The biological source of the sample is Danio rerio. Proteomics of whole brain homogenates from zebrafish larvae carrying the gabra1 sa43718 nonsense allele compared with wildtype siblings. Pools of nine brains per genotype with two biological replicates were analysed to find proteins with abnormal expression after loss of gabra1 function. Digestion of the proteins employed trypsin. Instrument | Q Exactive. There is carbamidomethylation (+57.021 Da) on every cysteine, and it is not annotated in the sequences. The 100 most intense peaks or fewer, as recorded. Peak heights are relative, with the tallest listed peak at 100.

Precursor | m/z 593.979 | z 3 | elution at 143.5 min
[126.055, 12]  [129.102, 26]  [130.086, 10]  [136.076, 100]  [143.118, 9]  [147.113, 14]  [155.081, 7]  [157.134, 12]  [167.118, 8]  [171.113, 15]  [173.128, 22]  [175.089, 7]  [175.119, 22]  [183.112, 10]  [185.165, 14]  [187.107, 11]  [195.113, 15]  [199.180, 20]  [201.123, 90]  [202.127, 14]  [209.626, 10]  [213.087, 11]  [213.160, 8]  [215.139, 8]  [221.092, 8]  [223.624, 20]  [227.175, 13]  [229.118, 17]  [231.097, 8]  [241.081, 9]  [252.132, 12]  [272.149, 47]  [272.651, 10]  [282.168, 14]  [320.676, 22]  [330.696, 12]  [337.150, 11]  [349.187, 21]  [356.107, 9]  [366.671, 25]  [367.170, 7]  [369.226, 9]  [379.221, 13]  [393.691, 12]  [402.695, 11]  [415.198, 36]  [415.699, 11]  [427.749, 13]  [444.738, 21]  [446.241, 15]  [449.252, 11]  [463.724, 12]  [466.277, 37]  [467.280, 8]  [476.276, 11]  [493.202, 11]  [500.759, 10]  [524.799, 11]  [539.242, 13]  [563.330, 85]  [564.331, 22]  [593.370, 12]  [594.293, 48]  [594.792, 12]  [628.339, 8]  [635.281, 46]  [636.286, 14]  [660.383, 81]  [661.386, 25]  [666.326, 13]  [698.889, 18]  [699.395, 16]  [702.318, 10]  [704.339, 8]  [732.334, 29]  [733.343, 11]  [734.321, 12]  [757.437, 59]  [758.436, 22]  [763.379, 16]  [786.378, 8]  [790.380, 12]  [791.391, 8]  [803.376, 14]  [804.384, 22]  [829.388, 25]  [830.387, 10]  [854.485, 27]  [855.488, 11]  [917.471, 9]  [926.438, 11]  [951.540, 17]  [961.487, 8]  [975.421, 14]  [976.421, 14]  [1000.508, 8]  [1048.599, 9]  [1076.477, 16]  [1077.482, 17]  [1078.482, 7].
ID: YGYPPGPPPPPPPPPPR
Probability: 99%
Alternatives: -
PTMs: none
Bonds covered: 12 of 16
Taxon: Danio rerio
Ions assigned: 175.12 y1; 369.23 y3; 466.28 y4; 563.33 y5; 282.17 y5^2+; 660.38 y6; 330.70 y6^2+; 757.44 y7; 379.22 y7^2+; 854.49 y8; 427.75 y8^2+; 951.54 y9; 476.28 y9^2+; 1048.60 y10; 524.80 y10^2+; 698.89 y14^2+; 221.09 b2; 635.28 b6; 732.33 b7; 829.39 b8; 926.44 b9; 449.25 y4-17; 704.34 a7; 155.08 int. PG; 167.12 int. PP-28; 195.11 int. PP; 252.13 int. PPG; 349.19 int. PPGP; 415.20 int. GYPP; 446.24 int. PPGPP; 136.08 immonium Y; 467.28 y4 iso1; 564.33 y5 iso1; 636.29 b6 iso1; 661.39 y6 iso1; 699.40 y14^2+ iso1; 733.34 b7 iso1; 758.44 y7 iso1; 830.39 b8 iso1; 855.49 y8 iso1